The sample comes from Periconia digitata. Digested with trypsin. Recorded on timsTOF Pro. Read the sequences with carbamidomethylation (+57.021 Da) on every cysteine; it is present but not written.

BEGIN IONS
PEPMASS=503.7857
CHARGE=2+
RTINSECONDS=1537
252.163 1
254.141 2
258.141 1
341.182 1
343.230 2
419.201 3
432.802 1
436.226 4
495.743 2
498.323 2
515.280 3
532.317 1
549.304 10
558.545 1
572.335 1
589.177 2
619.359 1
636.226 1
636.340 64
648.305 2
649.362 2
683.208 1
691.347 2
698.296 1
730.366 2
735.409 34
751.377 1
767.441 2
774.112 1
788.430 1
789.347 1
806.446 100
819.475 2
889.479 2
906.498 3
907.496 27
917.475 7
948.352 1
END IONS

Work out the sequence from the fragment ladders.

The 2+ precursor ion, m/z 503.7857, has neutral mass 1005.557 Da.

y series, read from the C-terminus, beginning at water plus a proton (19.018):
y? 436.226: +417.208 = an unresolved gap
y? 549.304: +113.078 = L/I
y? 636.340: +87.036 = S
y? 735.409: +99.069 = V
y? 806.446: +71.037 = A
y? 907.496: +101.050 = T
From the end of the y ladder to the whole peptide (MH+): 99.07 = V

Combined: VTAVSL[417.208]. These steps give only the mass of each gap. L stands for leucine or isoleucine, which have the same mass.

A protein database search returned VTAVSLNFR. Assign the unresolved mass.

The gap of 417.208 is NFR, calculated 417.212.
Total: 1005.561 Da calculated, 1005.557 Da from the precursor.

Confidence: very high
Matched peaks:
258.141 internal-AVS
419.201 y3-NH3
436.226 y3
549.304 y4
636.340 y5
735.409 y6
788.430 y7-H2O
806.446 y7
889.479 y8-H2O
907.496 y8